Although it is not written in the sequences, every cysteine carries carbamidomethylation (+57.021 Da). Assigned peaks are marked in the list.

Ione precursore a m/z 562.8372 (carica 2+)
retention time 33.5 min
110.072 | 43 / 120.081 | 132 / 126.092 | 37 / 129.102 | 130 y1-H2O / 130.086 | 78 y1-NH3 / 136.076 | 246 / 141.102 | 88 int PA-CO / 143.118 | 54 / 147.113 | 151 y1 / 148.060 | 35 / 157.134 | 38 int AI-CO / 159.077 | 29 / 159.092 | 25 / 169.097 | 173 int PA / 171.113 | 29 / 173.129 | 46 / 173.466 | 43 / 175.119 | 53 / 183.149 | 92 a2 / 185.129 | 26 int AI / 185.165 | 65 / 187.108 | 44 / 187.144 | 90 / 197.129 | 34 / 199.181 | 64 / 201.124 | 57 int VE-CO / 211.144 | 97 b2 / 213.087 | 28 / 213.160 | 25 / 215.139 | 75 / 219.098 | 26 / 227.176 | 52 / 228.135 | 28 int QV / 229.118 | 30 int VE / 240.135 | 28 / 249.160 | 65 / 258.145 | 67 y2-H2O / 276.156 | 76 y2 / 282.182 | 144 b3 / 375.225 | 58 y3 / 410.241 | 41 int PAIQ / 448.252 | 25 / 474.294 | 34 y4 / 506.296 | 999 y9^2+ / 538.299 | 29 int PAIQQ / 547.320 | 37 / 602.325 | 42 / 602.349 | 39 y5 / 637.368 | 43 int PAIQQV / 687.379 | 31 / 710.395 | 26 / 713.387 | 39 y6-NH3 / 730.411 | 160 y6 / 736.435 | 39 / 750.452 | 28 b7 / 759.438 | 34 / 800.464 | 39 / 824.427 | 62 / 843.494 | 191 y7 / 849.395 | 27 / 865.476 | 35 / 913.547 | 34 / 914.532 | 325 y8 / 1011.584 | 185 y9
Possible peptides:
  IPAIQQVVEK, probability 99%
PTMs: none | Precursor mass error: -0.2 ppm | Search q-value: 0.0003 | Stretches of unproven order: none

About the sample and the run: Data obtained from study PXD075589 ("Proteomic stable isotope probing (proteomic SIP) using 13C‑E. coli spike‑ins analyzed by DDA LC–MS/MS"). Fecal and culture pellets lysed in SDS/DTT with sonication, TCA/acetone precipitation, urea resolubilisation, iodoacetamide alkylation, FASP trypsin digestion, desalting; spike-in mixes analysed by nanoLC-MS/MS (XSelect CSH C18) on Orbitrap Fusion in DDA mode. Sample details: organism: mouse gut microbiome with Escherichia coli spike-in; material: feces peptides spiked with E. coli peptides; treatment: 13C-labeled E. coli peptide spike-in; dose: 2 atom% 13C. enzyme=trypsin. Spectra from Orbitrap Fusion, fragmentation method HCD.